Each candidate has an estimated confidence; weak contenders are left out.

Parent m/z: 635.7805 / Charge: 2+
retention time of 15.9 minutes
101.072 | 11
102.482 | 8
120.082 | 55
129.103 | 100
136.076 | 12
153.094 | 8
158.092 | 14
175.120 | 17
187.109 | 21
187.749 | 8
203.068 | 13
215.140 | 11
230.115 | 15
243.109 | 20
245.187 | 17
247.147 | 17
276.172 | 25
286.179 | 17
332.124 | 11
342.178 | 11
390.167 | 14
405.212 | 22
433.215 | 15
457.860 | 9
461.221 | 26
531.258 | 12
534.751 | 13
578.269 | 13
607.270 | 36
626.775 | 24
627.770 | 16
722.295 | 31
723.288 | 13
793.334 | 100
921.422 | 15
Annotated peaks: 120.082 F immonium, 158.092 y1-NH3, 175.120 y1, 203.068 b2, 276.172 internal FK, 332.124 b3-H2O, 405.212 y3, 461.221 y8 2+, 531.258 b5-H2O, 534.751 y9 2+, 578.269 y10 2+, 607.270 y5, 626.775 prec-H2O 2+, 722.295 y6, 793.334 y7, 921.422 y8
Ranking:
1) DSFKADSDTER (confident)
Elemental formula: C51H79N15O23
Precursor error: -0.7 ppm
Share of listed intensity explained: 55%
Backbone bonds with an ion: 8 of 10
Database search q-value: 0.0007
Measured neutral mass: 1269.546 Da
Stretches of unproven order: S7-D8, T9-E10

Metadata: The sample was taken from Marchantia polymorpha. The study sets up miniTurbo-based proximity biotin labelling in the liverwort Marchantia polymorpha, using the plasma membrane SNARE proteins MpSYP12A and MpSYP13B as baits. Streptavidin pulldowns are compared with a Myc co-immunoprecipitation approach to identify candidate interactors of each SNARE. Proteins were subjected to digestion with trypsin. Mass spectrometer: Q Exactive. Fragmentation method: HCD.